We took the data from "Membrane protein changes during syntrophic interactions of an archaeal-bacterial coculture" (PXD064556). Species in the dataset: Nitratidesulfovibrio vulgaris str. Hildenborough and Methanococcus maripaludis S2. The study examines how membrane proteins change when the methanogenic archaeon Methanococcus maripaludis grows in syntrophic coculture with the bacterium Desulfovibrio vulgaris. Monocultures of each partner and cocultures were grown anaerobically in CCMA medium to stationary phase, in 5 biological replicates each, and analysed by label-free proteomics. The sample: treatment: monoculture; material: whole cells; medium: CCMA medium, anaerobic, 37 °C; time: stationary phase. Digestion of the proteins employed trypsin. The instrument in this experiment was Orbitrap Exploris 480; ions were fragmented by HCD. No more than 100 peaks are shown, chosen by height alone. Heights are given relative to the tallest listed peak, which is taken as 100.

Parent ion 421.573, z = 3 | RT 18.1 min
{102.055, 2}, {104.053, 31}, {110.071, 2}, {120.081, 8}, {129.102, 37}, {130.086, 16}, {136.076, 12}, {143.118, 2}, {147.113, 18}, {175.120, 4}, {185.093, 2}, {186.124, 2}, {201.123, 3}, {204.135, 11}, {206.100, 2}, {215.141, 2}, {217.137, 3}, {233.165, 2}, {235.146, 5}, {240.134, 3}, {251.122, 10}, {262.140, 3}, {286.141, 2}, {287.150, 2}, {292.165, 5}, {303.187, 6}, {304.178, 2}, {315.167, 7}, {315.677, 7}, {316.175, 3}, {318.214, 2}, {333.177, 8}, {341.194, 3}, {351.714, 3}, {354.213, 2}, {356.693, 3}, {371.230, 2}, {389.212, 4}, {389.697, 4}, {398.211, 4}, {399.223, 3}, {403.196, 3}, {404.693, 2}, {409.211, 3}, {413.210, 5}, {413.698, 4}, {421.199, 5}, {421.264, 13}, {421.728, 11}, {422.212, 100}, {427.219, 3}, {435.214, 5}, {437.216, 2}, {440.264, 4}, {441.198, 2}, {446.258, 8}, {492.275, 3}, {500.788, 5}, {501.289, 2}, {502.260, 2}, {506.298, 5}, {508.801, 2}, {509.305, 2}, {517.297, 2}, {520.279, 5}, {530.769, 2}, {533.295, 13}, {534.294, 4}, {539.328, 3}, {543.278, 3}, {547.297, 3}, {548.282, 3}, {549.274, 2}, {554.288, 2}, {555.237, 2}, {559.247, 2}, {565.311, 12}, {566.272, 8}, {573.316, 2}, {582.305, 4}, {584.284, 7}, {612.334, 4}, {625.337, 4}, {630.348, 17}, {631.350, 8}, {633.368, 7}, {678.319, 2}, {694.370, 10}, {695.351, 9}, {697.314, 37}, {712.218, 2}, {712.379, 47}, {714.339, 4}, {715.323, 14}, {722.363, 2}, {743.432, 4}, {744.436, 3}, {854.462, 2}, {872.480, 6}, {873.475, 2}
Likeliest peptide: VYKELPSIEGK (0.99)
Mods: none
Molecular formula: C58H95N13O18
Intensity explained: 32%
Bonds covered: 9 of 10
Protein match: GTP-dependent dephospho-CoA kinase (MMP0442, Q6M030)
Residues: 19-29
Residues whose order the peaks leave open: V1-Y2
Identified fragments:
ion	m/z
y1-H2O	129.102
y1	147.113
y6	630.348
y1-NH3	130.086
y5	533.295
immonium Y	136.076
y2	204.135
y4	446.258
y3	333.177
y6 M+1	631.350
y3-H2O	315.167
y6^2	315.677
b5	633.368
y8	872.480
b4	520.279
a2	235.146
y9^2	500.788
y6-H2O	612.334
YKEL internal	534.294
y7	743.432
y7 M+1	744.436
ELPS internal	427.219
y9-NH3^2	492.275
KEL internal	371.230
y9^2 M+1	501.289
y8-H2O	854.462
y2-H2O	186.124
immonium E	102.055
y10-H2O^2	573.316